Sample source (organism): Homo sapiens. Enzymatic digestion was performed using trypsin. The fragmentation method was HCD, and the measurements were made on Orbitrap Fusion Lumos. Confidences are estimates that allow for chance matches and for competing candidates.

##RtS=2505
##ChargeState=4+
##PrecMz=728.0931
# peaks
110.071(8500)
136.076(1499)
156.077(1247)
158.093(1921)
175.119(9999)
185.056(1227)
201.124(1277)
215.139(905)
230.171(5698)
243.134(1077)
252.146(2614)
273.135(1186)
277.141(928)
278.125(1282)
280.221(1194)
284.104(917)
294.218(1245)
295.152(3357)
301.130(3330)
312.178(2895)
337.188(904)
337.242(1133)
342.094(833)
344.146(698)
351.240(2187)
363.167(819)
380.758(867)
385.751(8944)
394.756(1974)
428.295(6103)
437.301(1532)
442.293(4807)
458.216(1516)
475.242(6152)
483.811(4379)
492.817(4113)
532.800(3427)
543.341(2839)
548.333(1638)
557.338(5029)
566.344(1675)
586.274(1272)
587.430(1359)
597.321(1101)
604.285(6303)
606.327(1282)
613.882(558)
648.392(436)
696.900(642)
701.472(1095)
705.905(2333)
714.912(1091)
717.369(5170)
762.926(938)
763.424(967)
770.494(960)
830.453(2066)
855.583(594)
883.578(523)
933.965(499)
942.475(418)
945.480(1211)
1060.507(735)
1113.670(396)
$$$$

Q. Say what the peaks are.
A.
110.07,imm(H)
136.08,imm(Y)
158.09,y1-NH3
175.12,y1
215.14,int. IT
230.17,cleaved tag
243.13,int. EI
273.14,int. YH-CO
294.22,b1++
295.15,y2-NH3
301.13,int. YH
312.18,y2
344.15,int. DDL
351.24,b2++
385.75,b3-H3PO4++
442.29,b4-H3PO4++
458.22,y3-NH3
475.24,y3
492.82,b5-H3PO4++
532.80,b5-H2O++
557.34,b6-H3PO4++
586.27,y4-H2O
587.43,b1
597.32,b6-H2O++
604.29,y4
606.33,b6++
613.88,b7-H3PO4++
701.47,b2
717.37,y5
770.49,b3-H3PO4
830.45,y6
883.58,b4-H3PO4
945.48,y7
1060.51,y8
1113.67,b6-H3PO4

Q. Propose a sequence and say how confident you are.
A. (+229.16)-K(+229.16)NS(+79.97)ITEIS(+79.97)DNEDDLLEYHR [95%]

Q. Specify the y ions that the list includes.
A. y1, y2, y3, y4, y5, y6, y7 and y8.

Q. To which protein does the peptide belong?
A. Pleckstrin homology-like domain family B member 1 (PHLDB1, Q86UU1), residues 576 to 594.

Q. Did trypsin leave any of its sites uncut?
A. 1, after K1.